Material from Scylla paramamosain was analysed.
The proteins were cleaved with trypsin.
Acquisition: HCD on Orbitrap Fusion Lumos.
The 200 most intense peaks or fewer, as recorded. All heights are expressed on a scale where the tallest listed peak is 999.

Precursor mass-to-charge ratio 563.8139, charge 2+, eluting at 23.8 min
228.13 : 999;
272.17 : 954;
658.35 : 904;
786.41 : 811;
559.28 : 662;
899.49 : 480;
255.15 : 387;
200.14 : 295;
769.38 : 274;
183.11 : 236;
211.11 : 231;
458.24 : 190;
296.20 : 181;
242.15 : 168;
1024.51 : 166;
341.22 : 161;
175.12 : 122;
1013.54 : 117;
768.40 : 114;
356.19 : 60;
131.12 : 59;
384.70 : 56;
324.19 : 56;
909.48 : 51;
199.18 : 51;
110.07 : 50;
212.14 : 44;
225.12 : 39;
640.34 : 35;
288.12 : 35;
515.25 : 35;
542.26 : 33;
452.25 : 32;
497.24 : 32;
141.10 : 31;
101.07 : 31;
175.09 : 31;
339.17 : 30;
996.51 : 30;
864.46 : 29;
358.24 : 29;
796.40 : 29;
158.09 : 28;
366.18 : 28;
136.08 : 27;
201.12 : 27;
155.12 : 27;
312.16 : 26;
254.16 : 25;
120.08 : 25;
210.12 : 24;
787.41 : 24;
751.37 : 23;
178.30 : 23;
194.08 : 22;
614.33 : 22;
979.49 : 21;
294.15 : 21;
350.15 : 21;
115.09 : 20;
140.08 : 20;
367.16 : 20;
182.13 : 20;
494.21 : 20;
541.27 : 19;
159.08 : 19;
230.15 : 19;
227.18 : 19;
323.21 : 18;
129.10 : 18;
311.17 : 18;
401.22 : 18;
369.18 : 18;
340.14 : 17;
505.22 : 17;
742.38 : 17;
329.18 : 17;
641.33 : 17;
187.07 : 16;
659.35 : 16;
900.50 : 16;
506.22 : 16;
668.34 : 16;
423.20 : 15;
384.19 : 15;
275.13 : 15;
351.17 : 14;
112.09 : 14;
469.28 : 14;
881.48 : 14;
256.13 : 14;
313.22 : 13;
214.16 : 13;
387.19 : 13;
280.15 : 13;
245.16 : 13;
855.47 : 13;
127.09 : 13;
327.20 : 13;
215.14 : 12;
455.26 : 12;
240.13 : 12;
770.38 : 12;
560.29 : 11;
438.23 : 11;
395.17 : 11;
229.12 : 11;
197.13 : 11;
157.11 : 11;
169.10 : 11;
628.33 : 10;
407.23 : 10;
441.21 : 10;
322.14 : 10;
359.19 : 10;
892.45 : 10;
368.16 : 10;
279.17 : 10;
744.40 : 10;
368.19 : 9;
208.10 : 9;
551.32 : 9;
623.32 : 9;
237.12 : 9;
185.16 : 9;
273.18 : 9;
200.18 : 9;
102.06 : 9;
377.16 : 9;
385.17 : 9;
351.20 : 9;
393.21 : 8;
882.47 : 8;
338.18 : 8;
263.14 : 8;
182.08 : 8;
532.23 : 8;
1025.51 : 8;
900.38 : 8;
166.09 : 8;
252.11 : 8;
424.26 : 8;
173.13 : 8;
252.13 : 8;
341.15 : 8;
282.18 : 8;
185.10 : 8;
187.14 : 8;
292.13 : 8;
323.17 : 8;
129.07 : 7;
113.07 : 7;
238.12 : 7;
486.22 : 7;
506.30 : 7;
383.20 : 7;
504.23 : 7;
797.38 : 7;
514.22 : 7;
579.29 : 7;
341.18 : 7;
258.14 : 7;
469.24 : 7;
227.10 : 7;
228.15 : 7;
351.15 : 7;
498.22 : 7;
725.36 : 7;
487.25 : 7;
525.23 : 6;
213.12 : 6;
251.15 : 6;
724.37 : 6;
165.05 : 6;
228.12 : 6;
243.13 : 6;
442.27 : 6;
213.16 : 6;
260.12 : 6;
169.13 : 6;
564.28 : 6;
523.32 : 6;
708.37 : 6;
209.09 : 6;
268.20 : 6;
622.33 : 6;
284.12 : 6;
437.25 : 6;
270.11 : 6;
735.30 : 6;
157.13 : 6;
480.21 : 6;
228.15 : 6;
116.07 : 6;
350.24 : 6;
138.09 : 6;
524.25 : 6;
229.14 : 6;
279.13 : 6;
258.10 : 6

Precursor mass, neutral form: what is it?
Multiplying (m/z − 1.00728) by 2 gives a neutral mass of 1125.613 Da.

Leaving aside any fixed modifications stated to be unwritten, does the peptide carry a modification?
Nope.

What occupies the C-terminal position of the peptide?
R, arginine.

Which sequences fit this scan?
LNIQVTGEPR
P(correct): 99%

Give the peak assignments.
immonium Q: 101.07
immonium E: 102.06
immonium R-NH3: 112.09
y1-H2O: 157.11
y1-NH3: 158.09
int. TG: 159.08
int. VT-CO: 173.13
y1: 175.12
int. VT-H2O: 183.11
int. GE: 187.07
a2: 200.14
int. VT: 201.12
int. EP-H2O: 209.09
b2-H2O: 210.12
b2-NH3: 211.11
int. IQ-CO: 214.16
int. EP: 227.10
b2: 228.13
int. VTG-H2O: 240.13
int. IQ: 242.15
y2-H2O: 254.16
y2-NH3: 255.15
int. VTG: 258.14
int. TGE-H2O: 270.11
y2: 272.17
y2 M+1: 273.18
y5++: 280.15
int. GEP: 284.12
int. TGE: 288.12
int. QVT-H2O: 311.17
a3: 313.22
b3-H2O: 323.21
b3-NH3: 324.19
int. QVT: 329.18
b3: 341.22
int. NIQ: 356.19
y3-H2O: 383.20
y3-NH3: 384.19
y7-H2O++: 384.70
int. TGEP: 385.17
int. VTGE: 387.19
y3: 401.22
y4-NH3: 441.21
int. IQVT: 442.27
b4-NH3: 452.25
int. NIQV: 455.26
y4: 458.24
b4: 469.28
y5-H2O: 541.27
y5-NH3: 542.26
b5-NH3: 551.32
y5: 559.28
y5 M+1: 560.29
y6-H2O: 640.34
y6-NH3: 641.33
y6: 658.35
y6 M+1: 659.35
y7-H2O: 768.40
y7-NH3: 769.38
y7-NH3 M+1: 770.38
y7: 786.41
y7 M+1: 787.41
y8-H2O: 881.48
y8-NH3: 882.47
y8: 899.49
y8 M+1: 900.50
y9-NH3: 996.51
y9: 1013.54

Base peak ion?
m/z 228.13 is assigned as b2, that is, the first 2 residues (LN), charge 1+.

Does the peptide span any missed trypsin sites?
Missed cleavages: none.

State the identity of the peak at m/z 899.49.
That peak, m/z 899.49, is y8: the last 8 residues (IQVTGEPR), charge 1+.

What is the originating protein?
protein-glutamine gamma-glutamyltransferase (O3P69_015979, A0AAW0T978), residues 653 to 662.